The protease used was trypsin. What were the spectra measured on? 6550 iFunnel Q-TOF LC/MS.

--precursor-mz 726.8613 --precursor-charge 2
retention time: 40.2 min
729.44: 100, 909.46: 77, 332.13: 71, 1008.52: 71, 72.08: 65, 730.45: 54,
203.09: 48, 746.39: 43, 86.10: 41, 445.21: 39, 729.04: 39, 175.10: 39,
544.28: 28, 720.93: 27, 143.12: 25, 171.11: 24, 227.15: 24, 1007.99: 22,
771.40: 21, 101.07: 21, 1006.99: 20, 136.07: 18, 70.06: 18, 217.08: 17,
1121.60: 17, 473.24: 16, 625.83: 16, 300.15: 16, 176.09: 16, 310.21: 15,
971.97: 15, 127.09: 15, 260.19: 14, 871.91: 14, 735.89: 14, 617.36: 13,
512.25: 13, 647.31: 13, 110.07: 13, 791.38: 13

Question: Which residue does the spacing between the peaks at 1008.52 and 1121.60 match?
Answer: The gap amounts to 113.08; the matching residue is leucine or isoleucine (L/I) at residue mass 113.08.

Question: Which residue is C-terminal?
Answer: Lysine (K)

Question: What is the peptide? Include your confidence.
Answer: AMEIVYELDELK
P(correct): 99%

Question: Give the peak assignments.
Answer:
y7: 909.46
b3: 332.13
y8: 1008.52
V immonium: 72.08
b2: 203.09
y6: 746.39
L/I immonium: 86.10
b4: 445.21
b5: 544.28
Y immonium: 136.07
y9: 1121.60
MEIV internal: 473.24
y10++: 625.83
y2: 260.19
y5: 617.36

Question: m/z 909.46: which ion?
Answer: The peak at m/z 909.46 belongs to y7, i.e. the last 7 residues (YELDELK), charge 1+.

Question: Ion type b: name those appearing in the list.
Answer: b2, b3, b4 and b5.